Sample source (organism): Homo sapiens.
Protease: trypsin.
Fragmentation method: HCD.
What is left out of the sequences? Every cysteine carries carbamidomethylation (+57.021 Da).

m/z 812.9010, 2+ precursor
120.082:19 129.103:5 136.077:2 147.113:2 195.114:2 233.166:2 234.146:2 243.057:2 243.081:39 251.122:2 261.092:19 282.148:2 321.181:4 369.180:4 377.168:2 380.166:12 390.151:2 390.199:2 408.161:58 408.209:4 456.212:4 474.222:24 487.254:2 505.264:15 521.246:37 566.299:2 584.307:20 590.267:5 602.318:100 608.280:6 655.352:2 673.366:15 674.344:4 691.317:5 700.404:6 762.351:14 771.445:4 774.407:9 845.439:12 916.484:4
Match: [Acetyl]-SMFLSTAATAPPSSSK
Match confidence: near certain, 99%
Not ruled out: none found
Modified residues: acetylation on the N-terminus; Precursor error: +3.7 ppm; Order taken from the database: S1-M2, T9-A10
Peak labels:
  120.082 imm(F)
  129.103 y1-H2O
  147.113 y1
  195.114 int PP
  234.146 y2
  243.081 b2-H2O
  261.092 b2
  282.148 int PPS
  321.181 y3
  369.180 int PPSS
  380.166 a3
  390.151 b3-H2O
  390.199 y4-H2O
  408.161 b3
  408.209 y4
  456.212 int PPSSS
  487.254 y5-H2O
  505.264 y5
  521.246 b4
  584.307 y6-H2O
  590.267 b5-H2O
  602.318 y6
  608.280 b5
  655.352 y7-H2O
  674.344 y14-NH3^2
  691.317 b6-H2O
  762.351 b7-H2O
  774.407 y8
  845.439 y9
  916.484 y10